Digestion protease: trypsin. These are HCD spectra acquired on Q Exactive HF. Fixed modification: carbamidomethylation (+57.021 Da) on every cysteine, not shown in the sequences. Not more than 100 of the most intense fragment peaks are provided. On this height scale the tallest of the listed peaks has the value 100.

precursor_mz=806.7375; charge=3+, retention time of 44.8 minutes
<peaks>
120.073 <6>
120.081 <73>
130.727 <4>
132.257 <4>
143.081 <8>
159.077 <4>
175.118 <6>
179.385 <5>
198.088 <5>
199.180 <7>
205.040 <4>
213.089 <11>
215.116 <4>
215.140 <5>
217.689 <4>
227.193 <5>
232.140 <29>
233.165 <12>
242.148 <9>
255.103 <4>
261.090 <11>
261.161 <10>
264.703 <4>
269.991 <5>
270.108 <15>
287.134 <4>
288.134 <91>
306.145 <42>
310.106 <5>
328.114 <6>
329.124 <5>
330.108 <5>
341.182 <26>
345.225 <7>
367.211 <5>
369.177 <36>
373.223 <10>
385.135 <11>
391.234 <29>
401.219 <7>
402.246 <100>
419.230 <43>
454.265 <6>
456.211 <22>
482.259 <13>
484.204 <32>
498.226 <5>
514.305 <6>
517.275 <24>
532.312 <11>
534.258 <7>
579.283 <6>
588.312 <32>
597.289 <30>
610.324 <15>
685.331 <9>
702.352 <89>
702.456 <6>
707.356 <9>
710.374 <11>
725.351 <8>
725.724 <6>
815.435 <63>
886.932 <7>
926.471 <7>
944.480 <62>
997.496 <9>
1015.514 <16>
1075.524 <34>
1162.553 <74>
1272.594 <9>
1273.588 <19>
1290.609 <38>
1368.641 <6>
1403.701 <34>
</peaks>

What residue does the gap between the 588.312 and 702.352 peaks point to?
The gap equals 114.040 and corresponds to asparagine (N), which has a residue mass of 114.043.

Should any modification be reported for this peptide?
No.

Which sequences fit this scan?
1. GTFIIDPDGVIQSMEINADGIGR (prob. 0.99)

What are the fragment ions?
imm. F: 120.081
b2: 159.077
y1: 175.118
int(DP): 213.089
y2-17: 215.116
y2: 232.140
int(FI-28): 233.165
int(IQ): 242.148
int(ME): 261.090
int(FI): 261.161
int(PDG): 270.108
b3-18: 288.134
b3: 306.145
int(DPD): 328.114
y3: 345.225
int(PDGV): 369.177
int(DPDG): 385.135
a4: 391.234
b4-18: 401.219
y4: 402.246
b4: 419.230
int(PDGVI): 482.259
b5-18: 514.305
y5: 517.275
b5: 532.312
y6: 588.312
int(PDGVIQ): 610.324
y7-17: 685.331
y7: 702.352
y8: 815.435
y9-18: 926.471
y9: 944.480
b10-18: 997.496
b10: 1015.514
y10: 1075.524
y11: 1162.553
y12-18: 1272.594
y12-17: 1273.588
y12: 1290.609
y13: 1403.701

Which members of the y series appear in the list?
y1, y2, y3, y4, y5, y6, y7, y8, y9, y10, y11, y12 and y13.

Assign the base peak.
The peak at m/z 402.246 is y4: the last 4 residues (GIGR), charge 1+.